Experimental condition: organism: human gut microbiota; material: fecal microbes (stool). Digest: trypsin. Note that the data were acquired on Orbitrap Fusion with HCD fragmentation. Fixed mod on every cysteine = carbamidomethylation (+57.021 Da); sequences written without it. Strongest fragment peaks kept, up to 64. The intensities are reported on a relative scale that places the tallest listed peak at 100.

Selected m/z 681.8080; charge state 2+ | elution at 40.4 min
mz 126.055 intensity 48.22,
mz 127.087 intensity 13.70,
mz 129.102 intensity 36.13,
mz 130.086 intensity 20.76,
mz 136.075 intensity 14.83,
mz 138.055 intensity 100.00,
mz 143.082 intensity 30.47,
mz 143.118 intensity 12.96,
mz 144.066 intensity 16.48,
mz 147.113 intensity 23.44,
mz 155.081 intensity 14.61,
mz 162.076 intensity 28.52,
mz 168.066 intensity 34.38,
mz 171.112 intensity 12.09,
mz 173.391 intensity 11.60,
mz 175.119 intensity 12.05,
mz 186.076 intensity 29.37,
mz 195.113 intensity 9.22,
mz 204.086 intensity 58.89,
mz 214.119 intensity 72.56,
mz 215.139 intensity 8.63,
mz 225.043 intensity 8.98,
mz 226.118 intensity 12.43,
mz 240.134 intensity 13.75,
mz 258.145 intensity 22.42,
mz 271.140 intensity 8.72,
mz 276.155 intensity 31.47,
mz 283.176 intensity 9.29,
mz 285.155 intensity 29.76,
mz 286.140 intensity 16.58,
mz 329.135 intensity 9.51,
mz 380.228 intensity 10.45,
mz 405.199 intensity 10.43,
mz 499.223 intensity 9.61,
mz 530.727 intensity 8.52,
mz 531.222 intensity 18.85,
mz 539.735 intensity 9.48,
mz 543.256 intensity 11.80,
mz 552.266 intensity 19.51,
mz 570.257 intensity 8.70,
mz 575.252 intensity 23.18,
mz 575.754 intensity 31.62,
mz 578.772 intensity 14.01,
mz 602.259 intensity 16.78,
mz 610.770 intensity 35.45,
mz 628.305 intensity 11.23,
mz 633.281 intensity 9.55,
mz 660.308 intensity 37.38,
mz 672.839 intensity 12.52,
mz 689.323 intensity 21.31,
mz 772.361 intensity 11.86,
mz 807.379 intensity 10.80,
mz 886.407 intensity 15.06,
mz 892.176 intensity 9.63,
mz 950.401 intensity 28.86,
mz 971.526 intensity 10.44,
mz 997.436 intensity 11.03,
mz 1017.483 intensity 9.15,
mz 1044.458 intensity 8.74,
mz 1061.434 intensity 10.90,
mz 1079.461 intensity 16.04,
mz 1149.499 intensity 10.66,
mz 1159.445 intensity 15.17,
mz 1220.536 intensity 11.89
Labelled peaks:
  147.113 y1 +K
  276.155 y2 +E
  405.199 y3 +E
  552.266 y4 +F
  689.323 y5 +H
  950.401 y7 +NM[Oxidation]
  539.735 y8++ +Q
  1149.499 y9 +A
  575.252 y9++
  214.119 b2 +[Carbamyl]-IG
  285.155 b3 +A
  130.086 y1-NH3
  258.145 y2-H2O
  772.361 y6-CH4SO
  886.407 y7-CH4SO
  1061.434 y8-NH3
  530.727 y8-H2O++
  531.222 y8-NH3++
  543.256 y9-CH4SO++
  129.102 a1
  575.754 y9++ isotope
First choice: [Carbamyl]-IGAQNM[Oxidation]HFEEK
Probability correct: 80%
Observed mass: 1361.601 Da